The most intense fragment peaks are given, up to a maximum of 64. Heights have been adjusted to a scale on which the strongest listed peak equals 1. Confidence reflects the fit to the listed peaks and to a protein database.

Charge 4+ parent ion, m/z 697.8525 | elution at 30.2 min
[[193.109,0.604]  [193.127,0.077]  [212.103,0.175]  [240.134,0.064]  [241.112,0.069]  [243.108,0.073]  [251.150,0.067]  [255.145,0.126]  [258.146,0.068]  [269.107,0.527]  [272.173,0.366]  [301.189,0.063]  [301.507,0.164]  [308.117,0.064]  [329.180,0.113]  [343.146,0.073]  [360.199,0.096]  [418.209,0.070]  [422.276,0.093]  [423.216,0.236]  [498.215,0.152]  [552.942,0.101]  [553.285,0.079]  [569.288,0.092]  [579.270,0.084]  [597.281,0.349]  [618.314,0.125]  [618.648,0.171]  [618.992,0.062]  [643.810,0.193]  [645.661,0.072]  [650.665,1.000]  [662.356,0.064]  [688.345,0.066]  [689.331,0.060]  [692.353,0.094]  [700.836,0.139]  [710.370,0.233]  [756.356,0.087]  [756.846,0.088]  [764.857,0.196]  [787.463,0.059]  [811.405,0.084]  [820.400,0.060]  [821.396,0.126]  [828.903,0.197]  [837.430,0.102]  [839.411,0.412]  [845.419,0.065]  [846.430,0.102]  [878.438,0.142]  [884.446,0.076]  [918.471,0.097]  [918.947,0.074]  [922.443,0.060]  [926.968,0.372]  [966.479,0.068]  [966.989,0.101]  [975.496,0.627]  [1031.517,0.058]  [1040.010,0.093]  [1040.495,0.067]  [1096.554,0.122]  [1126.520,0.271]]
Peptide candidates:
1. HMGTAVLEPPVKQNPTQDAEREQGR (confidence 0.99)
Modified residues: none
Elemental formula: C116H190N38O40S
Theoretical neutral mass: 2787.3722 Da
Precursor error: +3.1 ppm
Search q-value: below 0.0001
Order not shown by the fragments: G3-A5, P15-D18, A19-E22, Q23-R25
Ion assignments:
[[193.109,0.604](?)  [193.127,0.077](?)  [212.103,0.175](internal NP)  [240.134,0.064](?)  [241.112,0.069](a2)  [243.108,0.073](internal QN)  [251.150,0.067](?)  [255.145,0.126](?)  [258.146,0.068](?)  [269.107,0.527](b2)  [272.173,0.366](?)  [301.189,0.063](?)  [301.507,0.164](?)  [308.117,0.064](b3-18)  [329.180,0.113](internal GTAV)  [343.146,0.073](?)  [360.199,0.096](y3)  [418.209,0.070](?)  [422.276,0.093](internal PPVK)  [423.216,0.236](y7^2+)  [498.215,0.152](b5)  [552.942,0.101](y14^3+)  [553.285,0.079](?)  [569.288,0.092](a6)  [579.270,0.084](b6-18)  [597.281,0.349](b6)  [618.314,0.125](y16^3+)  [618.648,0.171](y16^3+ isotope)  [618.992,0.062](?)  [643.810,0.193](y11^2+)  [645.661,0.072](?)  [650.665,1.000](y17^3+)  [662.356,0.064](?)  [688.345,0.066](?)  [689.331,0.060](?)  [692.353,0.094](b7-18)  [700.836,0.139](y12^2+)  [710.370,0.233](b7)  [756.356,0.087](y13-17^2+)  [756.846,0.088](?)  [764.857,0.196](y13^2+)  [787.463,0.059](?)  [811.405,0.084](?)  [820.400,0.060](y14-17^2+)  [821.396,0.126](b8-18)  [828.903,0.197](y14^2+)  [837.430,0.102](?)  [839.411,0.412](b8)  [845.419,0.065](y7)  [846.430,0.102](?)  [878.438,0.142](y15^2+)  [884.446,0.076](y24^3+)  [918.471,0.097](?)  [918.947,0.074](?)  [922.443,0.060](?)  [926.968,0.372](y16^2+)  [966.479,0.068](y17-18^2+)  [966.989,0.101](y17-17^2+)  [975.496,0.627](y17^2+)  [1031.517,0.058](y18-17^2+)  [1040.010,0.093](y18^2+)  [1040.495,0.067](?)  [1096.554,0.122](y19^2+)  [1126.520,0.271](?)]

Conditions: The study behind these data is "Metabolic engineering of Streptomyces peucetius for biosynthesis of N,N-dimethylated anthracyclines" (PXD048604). The sample was sourced from Streptomyces peucetius subsp. caesius. Protein digestion was performed with trypsin. Recorded with HCD fragmentation (instrument: Q Exactive HF).